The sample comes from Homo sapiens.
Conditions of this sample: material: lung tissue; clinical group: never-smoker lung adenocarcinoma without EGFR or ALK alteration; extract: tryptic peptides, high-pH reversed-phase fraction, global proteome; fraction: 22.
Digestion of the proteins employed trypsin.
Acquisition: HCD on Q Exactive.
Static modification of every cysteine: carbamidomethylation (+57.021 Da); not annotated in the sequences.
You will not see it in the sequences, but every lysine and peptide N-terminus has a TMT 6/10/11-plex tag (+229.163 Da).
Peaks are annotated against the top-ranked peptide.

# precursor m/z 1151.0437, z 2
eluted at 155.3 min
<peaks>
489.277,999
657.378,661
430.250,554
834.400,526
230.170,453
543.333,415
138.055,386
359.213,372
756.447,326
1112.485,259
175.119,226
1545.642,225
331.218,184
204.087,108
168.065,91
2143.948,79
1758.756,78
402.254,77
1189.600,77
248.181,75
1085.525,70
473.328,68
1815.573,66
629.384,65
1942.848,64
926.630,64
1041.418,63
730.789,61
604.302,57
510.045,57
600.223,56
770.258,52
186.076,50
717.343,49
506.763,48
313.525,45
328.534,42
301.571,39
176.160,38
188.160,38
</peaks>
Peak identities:
y1	175.12
y5	489.28
y6	604.30
y8	834.40
y10	1112.49
y14	1545.64
y16	1758.76
b1	359.21
b2	430.25
b3	543.33
b4	657.38
b5	756.45
b9	1189.60
a1	331.22
a2	402.25
a4	629.38
cleaved tag	230.17
Suggested sequence: EALNVFGNDYDTEDGTGVR - confident
Formula: C95[13C]4H150N25[15N]O37 | Calculated monoisotopic mass: 2300.0760 Da | Error: -1.4 ppm | Matched intensity: 76% | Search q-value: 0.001 | From protein: UDP-glucose 4-epimerase (GALE, Q14376) | Protein positions: 221-239 | Precursor neutral mass: 2300.073 Da | Residues the ladder does not order: F6-D9, Y10-D11, T12-E13, G15-V18